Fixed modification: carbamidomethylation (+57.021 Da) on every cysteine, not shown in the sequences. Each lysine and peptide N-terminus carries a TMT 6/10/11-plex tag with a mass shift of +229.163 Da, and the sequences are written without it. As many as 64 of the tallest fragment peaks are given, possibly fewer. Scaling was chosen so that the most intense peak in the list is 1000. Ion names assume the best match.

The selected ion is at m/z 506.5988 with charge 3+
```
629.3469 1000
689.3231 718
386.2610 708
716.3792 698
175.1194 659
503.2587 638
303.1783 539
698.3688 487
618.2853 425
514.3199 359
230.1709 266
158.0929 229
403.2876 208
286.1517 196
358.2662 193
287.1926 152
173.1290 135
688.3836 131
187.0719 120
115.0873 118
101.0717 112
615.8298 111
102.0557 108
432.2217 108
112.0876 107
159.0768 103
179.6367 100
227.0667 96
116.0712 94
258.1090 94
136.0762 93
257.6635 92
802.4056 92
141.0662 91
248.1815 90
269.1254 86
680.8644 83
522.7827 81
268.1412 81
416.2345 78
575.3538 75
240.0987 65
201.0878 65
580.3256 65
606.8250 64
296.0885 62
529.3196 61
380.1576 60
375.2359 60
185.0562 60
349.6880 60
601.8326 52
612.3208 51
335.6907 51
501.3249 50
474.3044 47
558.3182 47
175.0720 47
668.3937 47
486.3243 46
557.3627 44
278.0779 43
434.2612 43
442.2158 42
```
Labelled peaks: 629.3469 = b4, 689.3231 = y6, 386.2610 = b2, 716.3792 = b5, 175.1194 = y1, 503.2587 = y4, 303.1783 = y2, 698.3688 = b5-H2O, 618.2853 = y5, 514.3199 = b3, 230.1709 = cleaved tag, 158.0929 = y1-NH3, 286.1517 = y2-NH3, 358.2662 = a2, 287.1926 = b1, 688.3836 = a5, 187.0719 = internal AD, 101.0717 = immonium Q, 102.0557 = immonium E, 432.2217 = y3, 112.0876 = immonium R-NH3, 159.0768 = internal AD-CO, 258.1090 = internal EQ, 802.4056 = y7, 240.0987 = internal EQ-H2O, 201.0878 = internal AE, 612.3208 = b4-NH3, 486.3243 = a3
Best candidate: GVQDSIADAEQR (near certain)
Molecular formula: C59[13C]4H105N18[15N]O24
Precursor error: +4.0 ppm
Share of listed intensity explained: 76%
Bond coverage: 11 of 11
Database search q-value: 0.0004
Neutral mass: 1516.775 Da

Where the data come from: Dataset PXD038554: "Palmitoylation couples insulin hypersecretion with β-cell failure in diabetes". Sample: Mus musculus. Recorded for this sample: material: pancreatic islets; extract: acyl-RAC palmitoylated protein enrichment. The peptides result from digestion with trypsin. Acquisition was done on Q Exactive HF.